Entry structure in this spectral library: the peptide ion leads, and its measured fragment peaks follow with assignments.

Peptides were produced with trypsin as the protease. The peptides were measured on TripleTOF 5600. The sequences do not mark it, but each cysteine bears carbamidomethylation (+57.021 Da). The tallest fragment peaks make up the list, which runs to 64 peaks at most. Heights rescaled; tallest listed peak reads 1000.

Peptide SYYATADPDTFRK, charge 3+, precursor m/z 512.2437
1284.6326(387) = y(11)
1266.6162(46) = y(11)-H2O
1121.5582(195) = y(10)
1050.5236(79) = y(9)
1050.5111(107)
949.4828(50)
949.4756(36) = y(8)
878.4587(73)
878.4207(38)
805.4267(70)
764.3969(44)
763.4125(1000) = y(6)
728.3002(38)
709.3766(33)
686.3525(142)
669.3233(44)
666.3556(95) = y(5)
651.3430(38)
642.7976(101)
635.3140(221)
620.2679(52)
551.3308(215) = y(4)
538.2680(62)
538.2498(47)
534.2906(41)
522.2294(73)
504.2099(35)
497.2799(33)
423.2409(83)
423.2238(62)
415.1981(36)
414.1669(56) = b(3)
404.2194(97)
396.2248(43)
389.1852(41)
368.2345(35)
359.1531(59)
338.1428(47)
336.1617(33)
320.1260(68)
318.1411(59)
314.1340(61) = int(PDT)
303.2183(35) = y(2)
299.1361(35)
291.1263(78)
288.1209(38) = int(TAD)
283.1413(182)
267.1118(45)
251.1034(173) = b(2)
235.1060(103) = int(YA)
223.1077(821) = a(2)
213.0881(50) = int(DP)
207.1133(142) = int(YA-CO)
190.0795(50)
178.0893(59)
173.0904(68) = int(AT)
173.0594(44)
172.1070(38)
160.0736(38)
155.0825(56) = int(AT-H2O)
145.0978(67) = int(AT-CO)
136.0756(523) = imm(Y)
133.0595(44)
110.0718(50)
Confidence: 99%

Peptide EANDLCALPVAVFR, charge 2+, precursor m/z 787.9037
1574.7957(1000) = parent
1556.7982(37)
1556.7186(17)
1260.6708(43) = y(11)
1145.6758(56)
1145.6417(40) = y(10)
1145.5958(19)
1083.5100(15) = b(10)
1033.5889(28)
1032.5586(419) = y(9)
959.5161(15)
958.8643(20)
958.8292(16)
887.4152(28)
887.3902(64) = b(8)
873.5173(23)
872.5373(218) = y(8)
869.3859(63) = b(8)-H2O
869.3506(52)
859.4199(13)
801.5438(25)
801.5120(86)
801.4924(123) = y(7)
774.3046(24) = b(7)
774.2728(15)
756.2887(56) = b(7)-H2O
711.4528(15)
703.2803(46) = b(6)
689.4273(55)
689.4033(53)
688.4155(477) = y(6)
687.3083(16)
685.2543(44) = b(6)-H2O
665.2758(31)
591.3571(16) = y(5)
574.2314(15)
557.1974(16)
543.2585(18)
543.2380(40) = b(5)
542.2545(15)
525.2545(16)
525.2408(19) = b(5)-H2O
525.2181(53)
515.2448(36) = a(5)
499.2986(20)
498.2265(23)
497.2332(16)
492.2892(59) = y(4)
430.1632(39) = b(4)
421.2585(31) = y(3)
413.1312(13) = b(4)-NH3
412.1430(126) = b(4)-H2O
395.1208(19)
366.1424(22)
345.1588(18) = int(LCA)
343.1631(18)
322.1880(65) = y(2)
305.1576(15) = y(2)-NH3
301.1130(13) = int(AND)
297.1200(42) = b(3)-H2O
274.1241(19)
268.1651(13) = int(PVA)
183.0761(16) = b(2)-H2O
175.1186(20) = y(1)
Confidence: 99%

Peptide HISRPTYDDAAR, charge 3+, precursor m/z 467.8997
1492.6512(85)
1086.5068(171)
1019.5129(128)
996.4249(86)
948.4857(182)
948.4263(299)
917.4620(85)
911.4384(85)
908.4304(140)
908.4181(553) = y(8)
906.3985(128)
890.4131(85) = y(8)-H2O
876.4442(85)
851.4194(128)
835.3896(256)
835.3468(171)
833.4336(140)
810.3932(85)
764.3338(97)
759.3900(140)
737.3563(85)
720.3084(140)
690.3696(128)
633.3186(431)
632.8295(436)
632.8101(214) = y(11)^2
576.7609(261)
576.2991(171)
576.2747(560) = y(10)^2
561.2825(140)
547.2421(299) = y(5)
545.2709(140)
503.2635(171)
432.2196(342) = y(4)
357.2336(183)
317.1925(524) = y(3)
251.1453(299) = b(2)
244.1373(171)
237.1239(214)
227.1152(470)
223.1580(820) = a(2)
178.1360(300)
175.1218(385) = y(1)
158.0947(214) = y(1)-NH3
112.0874(171) = imm(R-NH3)
110.0704(1000) = imm(H)
Confidence: 99%

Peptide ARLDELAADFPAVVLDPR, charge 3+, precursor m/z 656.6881
1968.0480(178)
1696.9116(46) = b(16)
1468.7887(85) = b(14)
1369.7225(30) = b(13)
1341.7205(30) = a(13)
1312.7795(89)
1311.5939(42)
1270.6840(31) = y(12)
1270.6531(61) = b(12)
1199.6100(41) = b(11)
1128.5936(28) = y(10)
1112.6575(43)
1102.5825(173)
1102.5594(293)
1102.5559(67) = b(10)
1102.5325(162)
1074.5409(37)
997.6115(30)
956.5255(34)
955.4861(54) = b(9)
955.4819(721)
955.4477(207)
884.5443(56)
884.5086(50)
883.4925(33)
866.5127(517)
866.5070(136) = y(8)
840.4604(83) = b(8)
840.4518(44) = b(16)-NH3^2
812.4553(33)
791.4312(31) = b(15)^2
771.4791(34)
771.4489(117)
769.4578(130) = y(7)
769.4267(70) = b(7)
769.4080(117)
698.4338(94)
698.4067(115) = y(6)
698.3771(125) = b(6)
685.8597(54)
685.3719(40) = b(13)^2
681.2783(33)
599.3584(202) = y(5)
599.3400(34)
595.3552(92)
595.3359(110)
585.3036(101) = b(5)
557.3097(36) = a(5)
500.2891(71) = y(4)
456.2568(119) = b(4)
416.2581(34)
387.2003(56) = y(3)
371.2089(31)
345.2264(31)
316.1491(74)
272.1720(1000) = y(2)
268.1634(70)
255.1479(58) = y(2)-NH3
201.1228(29)
175.1186(65) = y(1)
173.1300(31)
169.0962(61) = int(PA)
141.1001(33)
120.0804(168) = imm(F)
Confidence: 99%

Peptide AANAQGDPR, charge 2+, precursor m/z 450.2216
757.3591(116) = y(7)
740.3087(26)
653.2947(52)
643.3099(64) = y(6)
628.2724(26) = b(7)
611.2559(39)
610.2564(26) = b(7)-H2O
608.2838(26)
572.2837(116) = y(5)
537.2390(29)
486.1930(26)
456.2273(26) = b(5)
444.2356(59)
433.2265(119)
433.2136(263)
433.2005(304)
389.1775(116)
380.1549(26)
379.1777(26) = y(7)^2
368.1460(26)
345.1562(39)
335.1376(26)
328.1634(39) = b(4)
272.1697(1000) = y(2)
257.1236(116) = b(3)
255.1418(68) = y(2)-NH3
217.1066(103)
175.1175(142) = y(1)
155.0672(232)
143.0805(77) = b(2)
115.0836(52)
Confidence: 90%